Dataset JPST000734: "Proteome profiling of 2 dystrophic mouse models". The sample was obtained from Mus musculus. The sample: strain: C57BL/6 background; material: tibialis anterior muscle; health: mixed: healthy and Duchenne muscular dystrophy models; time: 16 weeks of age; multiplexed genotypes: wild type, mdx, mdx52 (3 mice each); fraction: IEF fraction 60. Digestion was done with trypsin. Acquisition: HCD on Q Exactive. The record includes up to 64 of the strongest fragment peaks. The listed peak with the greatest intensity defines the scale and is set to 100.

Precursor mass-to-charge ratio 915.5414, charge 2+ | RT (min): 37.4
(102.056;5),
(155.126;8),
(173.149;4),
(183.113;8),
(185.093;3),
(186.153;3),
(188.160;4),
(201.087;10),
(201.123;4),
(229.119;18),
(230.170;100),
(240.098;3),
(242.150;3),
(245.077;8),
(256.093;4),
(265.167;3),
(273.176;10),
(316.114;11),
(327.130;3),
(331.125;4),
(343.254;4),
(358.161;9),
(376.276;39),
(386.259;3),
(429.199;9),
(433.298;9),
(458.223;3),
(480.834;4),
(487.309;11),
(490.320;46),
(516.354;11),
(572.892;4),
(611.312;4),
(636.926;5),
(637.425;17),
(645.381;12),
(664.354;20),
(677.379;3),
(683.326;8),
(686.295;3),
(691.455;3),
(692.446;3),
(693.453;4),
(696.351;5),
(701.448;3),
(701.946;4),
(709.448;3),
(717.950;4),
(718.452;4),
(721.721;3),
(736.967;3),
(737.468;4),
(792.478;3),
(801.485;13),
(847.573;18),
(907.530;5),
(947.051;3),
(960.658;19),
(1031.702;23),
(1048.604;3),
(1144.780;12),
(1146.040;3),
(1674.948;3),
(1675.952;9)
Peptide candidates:
- LDEAEQLALK(+229.16)GGK(+229.16) (50%)
- LDEAEQIALK(+229.16)GGK(+229.16) (50%)
Leucine and isoleucine cannot be told apart here.
Assignments under the best match: [(376.276, "y1"), (433.298, "y2"), (490.320, "y3"), (847.573, "y4"), (960.658, "y5"), (1031.702, "y6"), (516.354, "y6²⁺"), (1144.780, "y7"), (572.892, "y7²⁺"), (636.926, "y8²⁺"), (701.448, "y9²⁺"), (736.967, "y10²⁺"), (801.485, "y11²⁺"), (229.119, "b2"), (358.161, "b3"), (429.199, "b4"), (686.295, "b6"), (692.446, "y9-H2O²⁺"), (792.478, "y11-H2O²⁺"), (201.123, "a2"), (201.087, "internal-EA"), (242.150, "internal-QL"), (245.077, "internal-DE"), (316.114, "internal-DEA"), (102.056, "E immonium"), (230.170, "cleaved tag"), (701.946, "y9²⁺ M+1"), (737.468, "y10²⁺ M+1")]